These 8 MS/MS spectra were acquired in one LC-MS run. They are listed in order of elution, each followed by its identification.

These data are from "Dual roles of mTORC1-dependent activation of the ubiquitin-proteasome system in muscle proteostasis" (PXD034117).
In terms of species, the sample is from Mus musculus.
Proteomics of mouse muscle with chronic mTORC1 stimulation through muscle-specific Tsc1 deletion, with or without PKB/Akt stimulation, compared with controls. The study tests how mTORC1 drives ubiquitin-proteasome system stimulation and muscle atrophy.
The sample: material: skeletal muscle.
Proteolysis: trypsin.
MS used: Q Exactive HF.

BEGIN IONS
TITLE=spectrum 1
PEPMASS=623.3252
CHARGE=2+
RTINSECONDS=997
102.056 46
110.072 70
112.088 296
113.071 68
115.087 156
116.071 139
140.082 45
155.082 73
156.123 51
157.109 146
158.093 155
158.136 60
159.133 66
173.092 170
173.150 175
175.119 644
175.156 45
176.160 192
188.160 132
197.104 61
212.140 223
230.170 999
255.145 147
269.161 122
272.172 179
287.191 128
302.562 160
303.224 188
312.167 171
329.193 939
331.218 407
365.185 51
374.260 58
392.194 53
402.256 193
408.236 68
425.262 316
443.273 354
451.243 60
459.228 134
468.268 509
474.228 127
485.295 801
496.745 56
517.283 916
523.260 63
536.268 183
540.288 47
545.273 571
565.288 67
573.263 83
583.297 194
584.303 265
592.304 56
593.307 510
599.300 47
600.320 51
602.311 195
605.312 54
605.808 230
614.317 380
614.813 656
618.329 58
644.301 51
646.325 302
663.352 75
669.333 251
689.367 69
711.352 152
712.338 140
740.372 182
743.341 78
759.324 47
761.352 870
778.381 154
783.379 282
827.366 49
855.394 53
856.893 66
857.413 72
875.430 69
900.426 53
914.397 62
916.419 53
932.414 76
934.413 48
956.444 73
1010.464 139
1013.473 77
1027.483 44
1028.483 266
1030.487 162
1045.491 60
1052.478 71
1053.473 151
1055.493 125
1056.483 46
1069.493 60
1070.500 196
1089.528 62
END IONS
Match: [TMT6plex]-TADEDRGPR (0.99)
Fragment ions: y1 at 175.119 | y2 at 272.172 | y3 at 329.193 | y4 at 485.295 | y5 at 600.320 | y6++ at 365.185 | b1 at 331.218 | b2 at 402.256 | b3 at 517.283 | b4 at 646.325 | b5 at 761.352 | b6++ at 459.228 | b8++ at 536.268 | y1-H2O at 157.109 | y1-NH3 at 158.093 | y2-NH3 at 255.145 | y3-NH3 at 312.167 | y4-NH3 at 468.268 | y5-NH3 at 583.297 | y6-H2O at 711.352 | y6-NH3 at 712.338 | y7-NH3 at 827.366 | b5-H2O at 743.341 | b6-NH3 at 900.426 | a1 at 303.224 | a2 at 374.260 | a4 at 618.329 | parent-H2O++ at 614.317 | parent-NH3++ at 614.813 | internal-GP at 155.082 | imm E at 102.056 | imm R-NH3 at 112.088 | intact tag at 230.170

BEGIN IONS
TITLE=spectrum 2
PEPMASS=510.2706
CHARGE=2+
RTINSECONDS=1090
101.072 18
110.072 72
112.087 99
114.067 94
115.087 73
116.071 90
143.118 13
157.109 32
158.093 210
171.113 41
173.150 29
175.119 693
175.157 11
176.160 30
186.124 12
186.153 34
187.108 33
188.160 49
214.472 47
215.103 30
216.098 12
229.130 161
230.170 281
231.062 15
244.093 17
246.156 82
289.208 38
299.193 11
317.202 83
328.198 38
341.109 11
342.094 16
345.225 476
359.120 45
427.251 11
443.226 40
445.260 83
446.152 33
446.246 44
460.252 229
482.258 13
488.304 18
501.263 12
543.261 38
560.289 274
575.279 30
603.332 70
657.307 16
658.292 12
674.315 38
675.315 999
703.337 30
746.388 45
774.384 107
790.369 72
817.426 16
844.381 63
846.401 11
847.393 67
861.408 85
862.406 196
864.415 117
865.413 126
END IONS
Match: [TMT6plex]-SQDDVAR (0.99)
Fragment ions: y1 at 175.119 | y2 at 246.156 | y3 at 345.225 | y4 at 460.252 | y5 at 575.279 | y6 at 703.337 | b1 at 317.202 | b2 at 445.260 | b3 at 560.289 | b4 at 675.315 | b5 at 774.384 | y1-H2O at 157.109 | y1-NH3 at 158.093 | y2-NH3 at 229.130 | y3-NH3 at 328.198 | y4-NH3 at 443.226 | b2-H2O at 427.251 | b3-NH3 at 543.261 | b4-H2O at 657.307 | b4-NH3 at 658.292 | a1 at 289.208 | a5 at 746.388 | parent-H2O++ at 501.263 | internal-VA-CO at 143.118 | internal-VA at 171.113 | internal-DV-CO at 187.108 | internal-DV at 215.103 | internal-QD-CO at 216.098 | internal-DD at 231.062 | internal-QD at 244.093 | internal-QDD at 359.120 | imm Q at 101.072 | imm R-NH3 at 112.087 | intact tag at 230.170

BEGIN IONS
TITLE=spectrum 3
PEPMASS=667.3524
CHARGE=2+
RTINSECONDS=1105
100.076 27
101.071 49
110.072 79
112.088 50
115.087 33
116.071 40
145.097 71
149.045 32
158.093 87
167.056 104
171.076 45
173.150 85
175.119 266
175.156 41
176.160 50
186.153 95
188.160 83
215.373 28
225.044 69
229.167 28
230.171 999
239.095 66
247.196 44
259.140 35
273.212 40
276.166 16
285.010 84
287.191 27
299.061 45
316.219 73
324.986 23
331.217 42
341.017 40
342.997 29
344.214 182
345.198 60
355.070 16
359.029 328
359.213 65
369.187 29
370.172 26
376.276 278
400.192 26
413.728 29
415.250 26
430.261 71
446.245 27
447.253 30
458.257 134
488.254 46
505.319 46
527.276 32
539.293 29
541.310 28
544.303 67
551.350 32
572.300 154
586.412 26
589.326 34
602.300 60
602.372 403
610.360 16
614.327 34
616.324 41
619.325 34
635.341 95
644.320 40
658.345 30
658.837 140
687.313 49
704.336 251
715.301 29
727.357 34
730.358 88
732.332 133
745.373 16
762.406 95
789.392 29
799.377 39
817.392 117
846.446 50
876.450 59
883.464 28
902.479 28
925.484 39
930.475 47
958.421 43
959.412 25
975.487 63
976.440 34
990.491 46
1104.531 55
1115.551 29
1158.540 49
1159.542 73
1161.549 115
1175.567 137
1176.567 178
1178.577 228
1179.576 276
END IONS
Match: [TMT6plex]-EENQSLQTR (0.90)
Fragment ions: y1 at 175.119 | y2 at 276.166 | y7 at 846.446 | y8 at 975.487 | b1 at 359.213 | b2 at 488.254 | b3 at 602.300 | b4 at 730.358 | b5 at 817.392 | b6 at 930.475 | y1-NH3 at 158.093 | y2-NH3 at 259.140 | b5-H2O at 799.377 | a1 at 331.217 | a5 at 789.392 | a6 at 902.479 | parent-H2O++ at 658.345 | parent-NH3++ at 658.837 | imm Q at 101.071 | imm R-NH3 at 112.088 | intact tag at 230.171
Probable co-eluting peptide: [TMT6plex]-NNNC[Carbamidomethyl]PEK[TMT6plex] (2+), giving y1 at 376.276 | b2 at 458.257 | y2 at 505.319 | b3 at 572.300 | y3 at 602.372 | b4 at 732.332 | y4 at 762.406 | y5 at 876.450 | b6 at 958.421 | y6 at 990.491

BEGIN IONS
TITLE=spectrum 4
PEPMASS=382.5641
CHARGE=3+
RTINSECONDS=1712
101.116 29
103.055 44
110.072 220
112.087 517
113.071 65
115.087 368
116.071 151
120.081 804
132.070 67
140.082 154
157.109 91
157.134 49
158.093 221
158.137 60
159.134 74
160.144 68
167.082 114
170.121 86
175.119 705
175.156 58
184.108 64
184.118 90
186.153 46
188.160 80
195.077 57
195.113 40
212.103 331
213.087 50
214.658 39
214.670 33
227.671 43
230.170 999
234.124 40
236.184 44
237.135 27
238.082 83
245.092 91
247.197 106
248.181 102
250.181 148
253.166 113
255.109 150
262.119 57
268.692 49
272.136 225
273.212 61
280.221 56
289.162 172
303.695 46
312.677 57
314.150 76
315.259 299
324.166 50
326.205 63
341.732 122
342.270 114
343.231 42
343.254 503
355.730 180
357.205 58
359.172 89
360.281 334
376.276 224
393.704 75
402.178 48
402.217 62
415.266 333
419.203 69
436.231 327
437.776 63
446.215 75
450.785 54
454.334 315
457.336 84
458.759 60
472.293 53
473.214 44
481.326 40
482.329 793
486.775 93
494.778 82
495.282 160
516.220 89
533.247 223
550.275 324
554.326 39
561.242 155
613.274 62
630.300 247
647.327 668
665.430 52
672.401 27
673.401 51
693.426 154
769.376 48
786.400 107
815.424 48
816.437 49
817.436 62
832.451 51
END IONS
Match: [TMT6plex]-LRPNFNR (0.99)
Fragment ions: y1 at 175.119 | y2 at 289.162 | y3 at 436.231 | y4 at 550.275 | y5 at 647.327 | y5++ at 324.166 | y6++ at 402.217 | b1 at 343.254 | b2++ at 250.181 | b4++ at 355.730 | y1-H2O at 157.109 | y1-NH3 at 158.093 | y2-NH3 at 272.136 | y3-NH3 at 419.203 | y4-NH3 at 533.247 | y5-NH3 at 630.300 | y6-NH3 at 786.400 | y6-NH3++ at 393.704 | b2-NH3 at 482.329 | b4-NH3 at 693.426 | a1 at 315.259 | internal-PN-CO at 184.108 | internal-PN at 212.103 | internal-NF-CO at 234.124 | internal-NF at 262.119 | internal-PNF at 359.172 | internal-PNFN at 473.214 | imm R-NH3 at 112.087 | imm F at 120.081 | intact tag at 230.170

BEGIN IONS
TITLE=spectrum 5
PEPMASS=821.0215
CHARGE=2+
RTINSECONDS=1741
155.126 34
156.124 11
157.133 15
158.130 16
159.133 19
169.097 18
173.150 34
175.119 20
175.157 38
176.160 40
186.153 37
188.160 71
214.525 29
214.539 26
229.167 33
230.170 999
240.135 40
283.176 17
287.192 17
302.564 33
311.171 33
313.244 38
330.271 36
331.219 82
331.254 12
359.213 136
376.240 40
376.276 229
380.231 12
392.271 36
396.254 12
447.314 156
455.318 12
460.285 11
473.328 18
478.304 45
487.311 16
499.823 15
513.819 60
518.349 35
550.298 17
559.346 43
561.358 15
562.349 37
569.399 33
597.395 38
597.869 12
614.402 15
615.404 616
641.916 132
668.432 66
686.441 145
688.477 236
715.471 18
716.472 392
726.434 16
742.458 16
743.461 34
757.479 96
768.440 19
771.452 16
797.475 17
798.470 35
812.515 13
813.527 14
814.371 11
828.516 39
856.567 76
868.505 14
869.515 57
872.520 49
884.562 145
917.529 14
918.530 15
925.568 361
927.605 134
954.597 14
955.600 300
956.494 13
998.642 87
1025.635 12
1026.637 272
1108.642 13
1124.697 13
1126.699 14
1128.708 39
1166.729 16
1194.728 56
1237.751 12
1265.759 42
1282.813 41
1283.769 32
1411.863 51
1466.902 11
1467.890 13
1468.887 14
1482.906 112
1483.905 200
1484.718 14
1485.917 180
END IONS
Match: [TMT6plex]-EK[TMT6plex]PAAAPAAK[TMT6plex] (0.99)
Fragment ions: y1 at 376.276 | y2 at 447.314 | y3 at 518.349 | y4 at 615.404 | y5 at 686.441 | y6 at 757.479 | y7 at 828.516 | y8 at 925.568 | y9++ at 641.916 | b1 at 359.213 | b2 at 716.472 | b3 at 813.527 | b4 at 884.562 | b5 at 955.600 | b5++ at 478.304 | b6 at 1026.637 | b6++ at 513.819 | b7++ at 562.349 | b8 at 1194.728 | b8++ at 597.869 | b9 at 1265.759 | y4-H2O at 597.395 | a1 at 331.219 | a2 at 688.477 | a4 at 856.567 | a5 at 927.605 | a6 at 998.642 | a8 at 1166.729 | internal-PA at 169.097 | internal-PAA at 240.135 | internal-PAAA at 311.171 | internal-K[TMT6plex]P at 455.318 | intact tag at 230.170

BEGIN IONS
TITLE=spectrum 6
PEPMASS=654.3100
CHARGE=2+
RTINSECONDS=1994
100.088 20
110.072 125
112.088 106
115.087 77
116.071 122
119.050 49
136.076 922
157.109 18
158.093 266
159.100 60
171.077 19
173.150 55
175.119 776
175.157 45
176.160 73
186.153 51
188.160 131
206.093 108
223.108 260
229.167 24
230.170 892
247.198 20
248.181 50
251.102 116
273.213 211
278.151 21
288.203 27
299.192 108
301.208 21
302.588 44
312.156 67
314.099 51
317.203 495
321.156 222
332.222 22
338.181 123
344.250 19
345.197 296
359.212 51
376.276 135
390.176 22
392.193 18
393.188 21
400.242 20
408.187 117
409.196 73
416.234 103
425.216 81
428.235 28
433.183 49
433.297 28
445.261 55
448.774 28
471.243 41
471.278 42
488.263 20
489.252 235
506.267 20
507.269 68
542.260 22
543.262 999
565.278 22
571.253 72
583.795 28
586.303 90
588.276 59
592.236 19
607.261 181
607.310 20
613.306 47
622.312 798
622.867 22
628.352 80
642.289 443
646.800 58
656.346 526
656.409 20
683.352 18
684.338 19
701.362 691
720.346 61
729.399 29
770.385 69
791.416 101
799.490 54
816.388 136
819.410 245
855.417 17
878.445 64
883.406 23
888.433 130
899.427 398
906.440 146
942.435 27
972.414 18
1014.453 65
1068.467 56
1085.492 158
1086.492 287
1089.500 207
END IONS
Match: [TMT6plex]-DM[Oxidation]DLYSYR (0.99)
Fragment ions: y1 at 175.119 | y2 at 338.181 | y3 at 425.216 | y4 at 588.276 | y5 at 701.362 | y6 at 816.388 | b1 at 345.197 | b3 at 607.261 | b4 at 720.346 | b5 at 883.406 | y1-H2O at 157.109 | y1-NH3 at 158.093 | y2-NH3 at 321.156 | y3-NH3 at 408.187 | y4-NH3 at 571.253 | y5-H2O at 683.352 | y5-NH3 at 684.338 | y7-CH4SO at 899.427 | b2-CH4SO at 428.235 | b3-CH4SO at 543.262 | b4-CH4SO at 656.346 | b5-CH4SO at 819.410 | b6-CH4SO at 906.440 | a1 at 317.203 | a5 at 855.417 | parent-CH4SO++ at 622.312 | imm R-NH3 at 112.088 | imm Y at 136.076 | intact tag at 230.170

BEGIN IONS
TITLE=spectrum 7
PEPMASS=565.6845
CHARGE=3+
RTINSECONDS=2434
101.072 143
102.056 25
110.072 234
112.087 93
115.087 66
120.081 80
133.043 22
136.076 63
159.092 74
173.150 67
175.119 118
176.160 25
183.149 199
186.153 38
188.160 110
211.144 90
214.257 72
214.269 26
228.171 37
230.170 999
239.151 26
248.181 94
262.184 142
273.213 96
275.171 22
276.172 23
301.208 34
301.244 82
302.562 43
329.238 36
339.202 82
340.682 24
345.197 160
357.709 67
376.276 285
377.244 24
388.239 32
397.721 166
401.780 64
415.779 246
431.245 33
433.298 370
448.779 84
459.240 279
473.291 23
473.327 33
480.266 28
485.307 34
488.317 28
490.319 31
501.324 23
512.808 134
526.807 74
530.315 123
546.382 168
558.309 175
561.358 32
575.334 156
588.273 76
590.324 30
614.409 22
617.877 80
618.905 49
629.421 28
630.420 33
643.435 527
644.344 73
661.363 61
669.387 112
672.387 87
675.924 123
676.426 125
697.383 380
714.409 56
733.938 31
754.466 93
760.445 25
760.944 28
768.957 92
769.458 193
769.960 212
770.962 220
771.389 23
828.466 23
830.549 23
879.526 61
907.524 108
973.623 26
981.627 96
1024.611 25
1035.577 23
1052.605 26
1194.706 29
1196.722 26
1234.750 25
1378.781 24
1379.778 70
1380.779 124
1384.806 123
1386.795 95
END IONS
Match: [TMT6plex]-DNVRPLQPLGK[TMT6plex] (0.99)
Fragment ions: y1 at 376.276 | y2 at 433.298 | y3 at 546.382 | y4 at 643.435 | y7 at 981.627 | y9++ at 618.905 | y10++ at 675.924 | b1 at 345.197 | b2 at 459.240 | b3 at 558.309 | b4 at 714.409 | b4++ at 357.709 | b7 at 1052.605 | b7++ at 526.807 | b8++ at 575.334 | y5-NH3 at 754.466 | b4-NH3 at 697.383 | b5-NH3++ at 397.721 | b6-NH3 at 907.524 | b7-NH3 at 1035.577 | a2 at 431.245 | a3 at 530.315 | a7 at 1024.611 | internal-PLQ at 339.202 | imm Q at 101.072 | imm R-NH3 at 112.087 | intact tag at 230.170 | y10++ M+1 at 676.426

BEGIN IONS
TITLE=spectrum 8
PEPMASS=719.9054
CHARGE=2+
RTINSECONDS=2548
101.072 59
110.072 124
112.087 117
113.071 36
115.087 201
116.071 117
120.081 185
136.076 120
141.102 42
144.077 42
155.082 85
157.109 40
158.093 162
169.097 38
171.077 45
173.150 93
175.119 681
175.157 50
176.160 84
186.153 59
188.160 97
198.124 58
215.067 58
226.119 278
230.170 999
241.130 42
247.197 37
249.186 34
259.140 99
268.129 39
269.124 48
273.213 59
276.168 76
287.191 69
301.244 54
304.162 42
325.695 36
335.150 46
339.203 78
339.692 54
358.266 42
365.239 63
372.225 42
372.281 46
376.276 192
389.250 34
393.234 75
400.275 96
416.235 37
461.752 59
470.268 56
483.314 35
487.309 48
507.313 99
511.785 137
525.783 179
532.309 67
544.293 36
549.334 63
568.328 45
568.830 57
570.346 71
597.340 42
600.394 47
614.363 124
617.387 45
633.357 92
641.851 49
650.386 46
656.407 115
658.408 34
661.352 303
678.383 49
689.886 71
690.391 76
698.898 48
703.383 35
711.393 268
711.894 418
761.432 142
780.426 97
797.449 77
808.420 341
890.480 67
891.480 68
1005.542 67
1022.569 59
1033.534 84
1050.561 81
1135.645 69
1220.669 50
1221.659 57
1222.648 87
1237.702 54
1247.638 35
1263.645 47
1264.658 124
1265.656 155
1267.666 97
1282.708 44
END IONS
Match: [TMT6plex]-YREFPQLTR (0.99)
Fragment ions: y1 at 175.119 | y2 at 276.168 | y3 at 389.250 | y5 at 614.363 | y6 at 761.432 | y7 at 890.480 | b1 at 393.234 | b2 at 549.334 | b3 at 678.383 | b5++ at 461.752 | b6 at 1050.561 | b6++ at 525.783 | y1-H2O at 157.109 | y1-NH3 at 158.093 | y2-NH3 at 259.140 | y3-NH3 at 372.225 | y5-NH3 at 597.340 | b2-NH3 at 532.309 | b3-NH3 at 661.352 | b4-NH3 at 808.420 | b6-NH3 at 1033.534 | a1 at 365.239 | a3 at 650.386 | a6 at 1022.569 | parent-NH3++ at 711.393 | internal-PQL at 339.203 | imm Q at 101.072 | imm R-NH3 at 112.087 | imm F at 120.081 | imm Y at 136.076 | intact tag at 230.170 | parent-NH3++ M+1 at 711.894 | y7 M+1 at 891.480